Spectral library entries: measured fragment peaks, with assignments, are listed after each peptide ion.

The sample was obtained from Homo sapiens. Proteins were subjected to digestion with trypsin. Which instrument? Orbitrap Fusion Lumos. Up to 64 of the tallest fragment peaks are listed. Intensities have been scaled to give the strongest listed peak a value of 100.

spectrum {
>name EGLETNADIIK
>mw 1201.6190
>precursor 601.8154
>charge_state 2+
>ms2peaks
1073.5403/17
1066.5308/20
1040.4857/10
1003.5234/11
995.4961/31
943.5021/23
904.4670/100
903.4666/81 (y8)
888.4551/13
885.4671/16 (y8-H2O)
860.4855/10
850.8926/11
849.8999/25
848.4368/21
844.9045/13
840.8848/12
813.4264/9
789.9101/11
787.3885/49
774.4349/47 (y7)
758.8820/17
755.4258/10
715.3603/27
679.8403/20
673.3890/19 (y6)
670.8373/11
666.3509/18
615.3282/12
593.2925/12
559.3464/13 (y5)
535.3071/20
452.7359/18
452.2351/11 (y8++)
406.2139/9
307.1445/18
299.1782/13
298.1758/13
260.1970/42 (y2)
258.1082/10
254.1498/10
230.0766/35
227.1757/11
213.1593/10
213.0521/9
209.1034/17
202.0821/26
201.1231/15
199.1071/21
197.1293/10
187.0711/23 (b2)
185.1655/11
184.0710/23
175.1183/20
171.1124/23
171.0758/12
167.0456/10
159.0913/14
147.1123/70 (y1)
143.0445/10
136.0750/16
130.0858/30 (y1-NH3)
129.1017/47 (y1-H2O)
120.0803/24
110.0707/30
}
Probability: 99%

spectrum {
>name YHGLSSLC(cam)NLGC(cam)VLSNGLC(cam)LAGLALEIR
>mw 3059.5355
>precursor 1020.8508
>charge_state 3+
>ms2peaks
1775.7733/6
1729.8573/7
1599.8881/23 (y15)
1582.8735/10 (y15-NH3)
1575.7701/11
1574.7379/15 (b14)
1486.8025/65 (y14)
1471.7999/7
1469.7675/12 (y14-NH3)
1461.6626/24 (b13)
1399.7679/31 (y13)
1370.6384/6
1362.5879/22 (b12)
1286.4373/6
1285.7235/42 (y12)
1272.5781/9
1271.5807/9
1228.7133/19 (y11)
1202.5618/20 (b11)
1145.5416/21 (b10)
1115.6226/100 (y10)
1032.4576/21 (b9)
988.6141/7
955.5941/53 (y9)
918.4158/14 (b8)
916.9285/8 (b17++)
845.4155/5
842.5085/90 (y8)
771.4718/95 (y7)
760.3900/6
758.3829/12 (b7)
755.3641/6
740.3773/10 (b7-H2O)
718.4271/7
717.3282/7
714.4491/15 (y6)
688.3137/6
681.7970/7 (b12++)
660.2973/6
645.2987/13 (b6)
627.2914/5 (b6-H2O)
601.3672/39 (y5)
573.2812/6
530.3292/18 (y4)
471.2353/12 (b4)
417.2443/15 (y3)
411.8189/5
388.1636/6 (internal LC(cam)N)
372.1860/8 (internal LSNG)
358.1508/12 (b3)
342.1324/6
331.1408/7 (internal LGC(cam))
317.1273/7 (internal GC(cam)V)
309.1543/6
301.1304/18 (b2)
288.2031/33 (y2)
284.1012/6
275.0802/9 (internal C(cam)N)
274.1204/7 (internal LC(cam))
259.1030/7 (internal SNG)
246.1264/9 (internal LC(cam)-CO)
232.1111/7
218.0601/6 (internal GC(cam))
175.1186/17 (y1)
}
Probability: 99%

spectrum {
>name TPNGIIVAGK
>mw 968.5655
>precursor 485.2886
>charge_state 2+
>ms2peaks
868.5266/11 (y9)
861.4097/9
840.9830/9
771.4703/78 (y8)
754.4519/16
743.3469/22
727.3448/24
720.4069/9
708.3496/13
657.4272/57 (y7)
612.3118/16
580.2879/14
579.2963/11
529.2731/14
487.3220/50 (y5)
483.2551/12 (b5)
476.7809/16 (precursor-NH3++)
467.2986/11
467.2262/11
455.2636/11 (a5)
434.7656/100 (y9++)
426.2536/21 (y9-NH3++)
424.2539/11
414.2698/19
382.2084/18 (internal PNGI)
374.2392/35 (y4)
361.1506/18
339.2035/11
337.1882/13
328.6960/44
328.1953/20
292.7022/11
288.2029/9
285.1577/11 (a3)
275.1708/54 (y3)
269.1222/11 (internal PNG)
260.1970/9
244.1669/13 (y5++)
242.1486/13
233.1642/14
226.1179/38
223.1065/17
212.1018/23 (internal PN)
204.1335/30 (y2)
201.1215/9
200.1384/18
199.1074/24 (b2)
186.1242/9 (y2-H2O)
185.1642/36
178.2168/37
175.1184/29
173.1278/10
171.1124/49 (a2)
167.0814/9
159.0914/10
155.0811/10
147.1121/25 (y1)
136.0753/15
130.0858/15 (y1-NH3)
129.1016/45 (y1-H2O)
120.0802/48
115.0856/11
110.0706/43
101.0707/11
}
Probability: 99%

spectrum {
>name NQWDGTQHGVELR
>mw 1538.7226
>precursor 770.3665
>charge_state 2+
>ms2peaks
1473.2751/12
1361.6473/11
1297.6278/91 (y11)
1111.5469/96 (y10)
1094.5422/12
996.5184/100 (y9)
971.5074/12
939.5015/14 (y8)
838.4507/34 (y7)
762.3531/19
761.8607/19 (precursor-NH3++)
753.3626/16
752.8449/12
710.3951/68 (y6)
649.8107/12
649.3229/13 (y11++)
640.8093/24 (y11-NH3++)
573.3356/53 (y5)
511.1936/11
499.2658/19 (y9++ isotope)
498.7631/18 (y9++)
429.1881/21 (b3)
417.2455/24 (y3)
380.1439/12
306.9940/9
296.8994/9
288.2026/54 (y2)
243.1087/81 (b2)
239.5477/9
226.0820/40 (b2-NH3)
209.0548/12
204.8465/9
175.1184/26 (y1)
159.0910/24 (W immonium)
150.4137/7
136.6882/7
132.0764/51
}
Probability: 99%